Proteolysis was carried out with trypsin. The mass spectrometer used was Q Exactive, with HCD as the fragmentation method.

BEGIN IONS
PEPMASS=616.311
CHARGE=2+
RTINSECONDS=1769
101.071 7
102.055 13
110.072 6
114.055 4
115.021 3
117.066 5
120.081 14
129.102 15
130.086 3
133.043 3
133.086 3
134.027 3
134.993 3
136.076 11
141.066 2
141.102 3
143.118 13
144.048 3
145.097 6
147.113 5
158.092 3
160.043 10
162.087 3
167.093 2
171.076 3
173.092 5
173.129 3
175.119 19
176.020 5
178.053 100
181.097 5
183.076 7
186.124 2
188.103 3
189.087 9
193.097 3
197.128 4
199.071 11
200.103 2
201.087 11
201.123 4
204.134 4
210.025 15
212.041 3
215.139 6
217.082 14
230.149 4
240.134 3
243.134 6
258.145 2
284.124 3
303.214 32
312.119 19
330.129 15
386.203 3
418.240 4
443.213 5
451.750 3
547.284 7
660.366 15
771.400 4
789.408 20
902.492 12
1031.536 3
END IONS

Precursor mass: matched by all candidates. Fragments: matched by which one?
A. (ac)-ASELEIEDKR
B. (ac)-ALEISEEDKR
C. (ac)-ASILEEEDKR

Answer: A
The number of matched b and y ions is 13 for A, 5 for B and 7 for C.

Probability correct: 99%
Peak annotations:
* 102.055 = E immonium
* 114.055 = b1
* 158.092 = y1-NH3
* 173.092 = a2
* 175.119 = y1
* 183.076 = b2-H2O
* 201.087 = b2
* 303.214 = y2
* 312.119 = b3-H2O
* 330.129 = b3
* 386.203 = y6-H2O(2+)
* 418.240 = y3
* 443.213 = b4
* 451.750 = y7(2+)
* 547.284 = y4
* 660.366 = y5
* 771.400 = y6-H2O
* 789.408 = y6
* 902.492 = y7
* 1031.536 = y8